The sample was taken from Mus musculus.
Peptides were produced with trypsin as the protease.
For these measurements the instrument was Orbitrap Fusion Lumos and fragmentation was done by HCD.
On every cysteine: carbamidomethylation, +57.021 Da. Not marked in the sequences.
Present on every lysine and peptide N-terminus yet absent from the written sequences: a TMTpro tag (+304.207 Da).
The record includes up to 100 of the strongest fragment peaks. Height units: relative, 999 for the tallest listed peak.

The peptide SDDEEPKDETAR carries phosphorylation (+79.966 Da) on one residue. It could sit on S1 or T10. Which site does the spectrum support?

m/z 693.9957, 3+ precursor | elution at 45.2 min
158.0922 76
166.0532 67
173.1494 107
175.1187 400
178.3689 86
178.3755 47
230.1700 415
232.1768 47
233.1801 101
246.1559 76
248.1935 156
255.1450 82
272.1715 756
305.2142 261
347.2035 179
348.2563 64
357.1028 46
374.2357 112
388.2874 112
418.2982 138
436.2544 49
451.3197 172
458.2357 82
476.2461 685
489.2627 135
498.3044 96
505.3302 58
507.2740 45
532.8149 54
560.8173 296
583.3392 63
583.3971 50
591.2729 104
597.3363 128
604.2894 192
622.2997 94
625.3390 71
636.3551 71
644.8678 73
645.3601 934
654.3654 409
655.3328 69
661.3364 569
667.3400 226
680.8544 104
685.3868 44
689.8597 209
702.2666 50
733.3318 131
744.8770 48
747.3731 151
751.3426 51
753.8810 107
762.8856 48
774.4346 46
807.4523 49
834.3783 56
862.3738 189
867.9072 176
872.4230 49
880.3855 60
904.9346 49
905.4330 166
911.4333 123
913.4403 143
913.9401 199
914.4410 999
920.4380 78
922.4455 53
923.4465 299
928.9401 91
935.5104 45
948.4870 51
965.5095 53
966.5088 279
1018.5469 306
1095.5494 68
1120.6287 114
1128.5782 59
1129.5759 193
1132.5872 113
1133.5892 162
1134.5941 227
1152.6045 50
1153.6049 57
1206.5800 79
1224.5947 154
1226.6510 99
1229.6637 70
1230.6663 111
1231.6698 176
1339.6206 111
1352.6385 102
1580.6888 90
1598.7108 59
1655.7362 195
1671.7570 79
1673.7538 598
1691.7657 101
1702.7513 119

The modification must be on S1, not on T10, to fit y4 at 476.2461, y7++ at 560.8173 and y9++ at 689.8597. S1 is the modified position, so the peptide reads S(ph)DDEEPKDETAR.

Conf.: 99%
Matched peaks:
* 158.0922 = y1-NH3
* 175.1187 = y1
* 246.1559 = y2
* 305.2142 = whole tag
* 347.2035 = y3
* 458.2357 = y4-H2O
* 476.2461 = y4
* 489.2627 = b2-H3PO4
* 560.8173 = y7++
* 591.2729 = y5
* 604.2894 = b3-H3PO4
* 625.3390 = y8++
* 661.3364 = precursor-H3PO4+++
* 680.8544 = y9-H2O++
* 689.8597 = y9++
* 702.2666 = b3
* 733.3318 = b4-H3PO4
* 747.3731 = y10++
* 753.8810 = b8-H3PO4++
* 774.4346 = int. EPKD
* 862.3738 = b5-H3PO4
* 1120.6287 = y7
* 1231.6698 = y8-H2O